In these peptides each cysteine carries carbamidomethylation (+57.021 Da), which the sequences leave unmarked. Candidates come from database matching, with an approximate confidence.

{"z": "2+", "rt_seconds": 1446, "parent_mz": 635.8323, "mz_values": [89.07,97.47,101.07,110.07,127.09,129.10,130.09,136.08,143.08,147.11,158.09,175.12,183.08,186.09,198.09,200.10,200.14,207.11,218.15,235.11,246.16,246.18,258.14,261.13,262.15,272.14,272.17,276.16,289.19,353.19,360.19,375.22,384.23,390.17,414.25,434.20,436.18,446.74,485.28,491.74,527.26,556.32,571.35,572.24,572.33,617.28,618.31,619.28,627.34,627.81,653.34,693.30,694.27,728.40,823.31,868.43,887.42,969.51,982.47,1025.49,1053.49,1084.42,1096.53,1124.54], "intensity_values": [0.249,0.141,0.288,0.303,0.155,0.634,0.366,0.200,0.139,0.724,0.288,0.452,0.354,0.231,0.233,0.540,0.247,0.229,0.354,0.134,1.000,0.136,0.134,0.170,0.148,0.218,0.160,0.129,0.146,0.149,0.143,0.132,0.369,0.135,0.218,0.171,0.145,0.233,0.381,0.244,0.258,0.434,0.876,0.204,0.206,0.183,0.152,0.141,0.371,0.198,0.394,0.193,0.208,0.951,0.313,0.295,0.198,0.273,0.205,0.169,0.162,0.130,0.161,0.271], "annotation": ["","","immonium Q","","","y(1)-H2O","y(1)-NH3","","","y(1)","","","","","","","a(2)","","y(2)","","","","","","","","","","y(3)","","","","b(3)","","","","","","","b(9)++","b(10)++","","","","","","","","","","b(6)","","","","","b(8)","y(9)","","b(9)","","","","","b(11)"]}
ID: NLRPGDSQNAAK
Estimated confidence: strong
Alternative assignments: none
Modifications: none | Elemental formula: C51H87N19O19 | Calculated monoisotopic mass: 1269.6426 Da | Cleavages seen: 6 of 11 | Source protein: Immunity-related GTPase family Q protein (Irgq, Q8VIM9) | Residues: 115-126 | Neutral mass: 1269.650 Da | Order not shown by the fragments: N1-R3, P4-D6, S7-Q8

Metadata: Derived from Mus musculus. Recorded for this sample: genotype: wild type. Digest: trypsin. Instrument and fragmentation method: Q Exactive Plus, HCD.